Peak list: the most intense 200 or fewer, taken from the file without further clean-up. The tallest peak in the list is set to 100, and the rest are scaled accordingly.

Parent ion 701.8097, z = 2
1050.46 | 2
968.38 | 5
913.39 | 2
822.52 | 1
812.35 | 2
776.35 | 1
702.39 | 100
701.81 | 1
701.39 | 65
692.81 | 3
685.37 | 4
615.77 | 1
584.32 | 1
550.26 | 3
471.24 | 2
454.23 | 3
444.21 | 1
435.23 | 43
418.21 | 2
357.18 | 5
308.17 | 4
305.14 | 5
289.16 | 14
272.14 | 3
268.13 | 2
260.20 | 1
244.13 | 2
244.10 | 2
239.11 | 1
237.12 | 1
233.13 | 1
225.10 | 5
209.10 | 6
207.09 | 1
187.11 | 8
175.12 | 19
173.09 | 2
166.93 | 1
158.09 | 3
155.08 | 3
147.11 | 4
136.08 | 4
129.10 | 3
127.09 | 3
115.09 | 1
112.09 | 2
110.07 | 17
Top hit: HSQHTFDDPYR
ID confidence: 99%
PTMs: none
Molecular formula: C61H83N19O20
Measured neutral mass: 1401.605 Da
Peak identities:
175.12  y1
435.23  y3
550.26  y4
812.35  y6
913.39  y7
1050.46  y8
225.10  b2
968.38  b8
158.09  y1-NH3
418.21  y3-NH3
207.09  b2-H2O
692.81  precursor-H2O(2+)
239.11  internal-HT
110.07  Imm-H
112.09  Imm-R-NH3
136.08  Imm-Y

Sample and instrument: The digest was prepared with trypsin. The instrument was Q Exactive. Charge deconvolution was applied to those fragments whose charge was readable.